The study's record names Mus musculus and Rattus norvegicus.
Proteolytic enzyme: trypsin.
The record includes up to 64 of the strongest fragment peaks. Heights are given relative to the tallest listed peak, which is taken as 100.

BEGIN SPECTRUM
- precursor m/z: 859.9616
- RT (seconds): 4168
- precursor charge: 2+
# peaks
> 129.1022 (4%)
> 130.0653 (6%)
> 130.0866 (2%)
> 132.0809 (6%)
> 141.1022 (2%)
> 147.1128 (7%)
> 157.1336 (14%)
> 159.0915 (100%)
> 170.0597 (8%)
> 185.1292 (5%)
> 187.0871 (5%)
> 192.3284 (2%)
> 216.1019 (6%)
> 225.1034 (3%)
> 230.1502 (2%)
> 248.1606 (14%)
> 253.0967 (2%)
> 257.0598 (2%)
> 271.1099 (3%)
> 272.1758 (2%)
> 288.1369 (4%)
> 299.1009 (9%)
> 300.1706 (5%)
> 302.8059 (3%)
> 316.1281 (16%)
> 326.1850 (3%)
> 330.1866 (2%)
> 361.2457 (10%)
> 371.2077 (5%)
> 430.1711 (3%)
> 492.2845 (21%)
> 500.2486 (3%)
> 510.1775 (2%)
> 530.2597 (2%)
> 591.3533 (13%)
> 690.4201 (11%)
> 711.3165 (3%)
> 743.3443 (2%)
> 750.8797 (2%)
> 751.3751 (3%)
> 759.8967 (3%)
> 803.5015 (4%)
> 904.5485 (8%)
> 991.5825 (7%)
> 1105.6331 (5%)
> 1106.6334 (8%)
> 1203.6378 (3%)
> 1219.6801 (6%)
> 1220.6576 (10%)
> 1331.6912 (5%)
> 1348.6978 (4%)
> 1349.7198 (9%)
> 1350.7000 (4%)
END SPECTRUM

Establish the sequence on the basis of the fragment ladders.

Since the precursor at m/z 859.9616 has charge 2+, its neutral mass is 1717.909 Da.

y series, read from the C-terminus, starting from water plus a proton (19.018):
y1 147.1128: +128.0950 = K
y2 248.1606: +101.0478 = T
y3 361.2457: +113.0851 = L/I
y4 492.2845: +131.0388 = M
y5 591.3533: +99.0688 = V
y6 690.4201: +99.0668 = V
y7 803.5015: +113.0814 = L/I
y8 904.5485: +101.0470 = T
y9 991.5825: +87.0340 = S
y10 1105.6331: +114.0506 = N
y11 1219.6801: +114.0470 = N
Subtract the last y ion from the whole peptide (MH+): 499.24 = an open gap

Start at 1.007 (a proton) and follow the b series from the N-terminus:
b2 185.1292: +184.1219 = a gap consistent with A + L/I
b3 371.2077: +186.0785 = W
b4 500.2486: +129.0409 = E

That gives [184.1219 Da]WENNSTLVVMLTK; these steps do not settle the rest. Leu and Ile weigh the same, so both are written L.

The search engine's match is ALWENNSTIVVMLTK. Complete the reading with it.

- AL: calculated 184.121, observed 184.1219
Calculated mass 1717.907 Da; observed 1717.909 Da.

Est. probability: 0.99
Explained peaks: immonium W (159.0915), y4 (492.2845), int. WE (316.1281), a2 (157.1336), y2 (248.1606), y5 (591.3533), y6 (690.4201), y3 (361.2457), y8 (904.5485), y9 (991.5825), y1 (147.1128), y11 (1219.6801), y12-NH3 (1331.6912), int. LW (300.1706), b3 (371.2077), b2 (185.1292), y10 (1105.6331), int. WE-CO (288.1369), y12 (1348.6978), y1-H2O (129.1022), y7 (803.5015), int. WEN (430.1711), b4 (500.2486), b6-NH3 (711.3165), y1-NH3 (130.0866), int. VVM (330.1866), y2-H2O (230.1502), int. LW-CO (272.1758)